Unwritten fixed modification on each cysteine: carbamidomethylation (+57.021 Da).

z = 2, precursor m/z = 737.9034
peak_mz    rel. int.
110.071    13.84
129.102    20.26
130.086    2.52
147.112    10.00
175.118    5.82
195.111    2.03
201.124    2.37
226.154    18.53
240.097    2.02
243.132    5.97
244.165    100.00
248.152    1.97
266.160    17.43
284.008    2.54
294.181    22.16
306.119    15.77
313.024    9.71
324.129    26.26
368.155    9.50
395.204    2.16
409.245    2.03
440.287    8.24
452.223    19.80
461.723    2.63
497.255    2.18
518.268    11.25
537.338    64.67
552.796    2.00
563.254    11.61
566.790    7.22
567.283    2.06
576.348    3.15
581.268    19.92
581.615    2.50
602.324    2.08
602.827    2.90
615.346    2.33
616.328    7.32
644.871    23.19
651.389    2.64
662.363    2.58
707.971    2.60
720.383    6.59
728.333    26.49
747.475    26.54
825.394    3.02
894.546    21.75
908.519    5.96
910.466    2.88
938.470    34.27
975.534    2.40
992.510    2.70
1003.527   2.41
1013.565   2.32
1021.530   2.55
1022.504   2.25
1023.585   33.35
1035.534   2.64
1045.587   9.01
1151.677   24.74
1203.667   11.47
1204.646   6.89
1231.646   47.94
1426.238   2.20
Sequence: GEHKEFPLPPVPK [0.99]
Error: -3.9 ppm; Share of listed intensity explained: 84%; From protein: Trans-1,2-dihydrobenzene-1,2-diol dehydrogenase (DHDH, Q9UQ10); Location: 263-275; Species: Homo sapiens; Precursor neutral mass: 1473.792 Da; Order not shown by the fragments: G1-E2
Ion assignments:
- Imm-H, 110.07
- y1-H2O+, 129.10
- y1-NH3+, 130.09
- y1+, 147.11
- int. PP, 195.11
- y2-H2O+, 226.15
- y2+, 244.17
- int. HK, 266.16
- int. PPV, 294.18
- b3-H2O+, 306.12
- b3+, 324.13
- int. EHK, 395.20
- y4+, 440.29
- b4+, 452.22
- b9++, 518.27
- y5+, 537.34
- b5-H2O+, 563.25
- b10++, 566.79
- y10++, 576.35
- b5+, 581.27
- b11++, 616.33
- y11++, 644.87
- b6+, 728.33
- y7+, 747.48
- b7+, 825.39
- y8+, 894.55
- b8+, 938.47
- y9+, 1023.59
- b9+, 1035.53
- y10+, 1151.68
- b11+, 1231.65

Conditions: Source organism: Homo sapiens. The protein sample was treated with trypsin for digestion. Fragmentation type: HCD.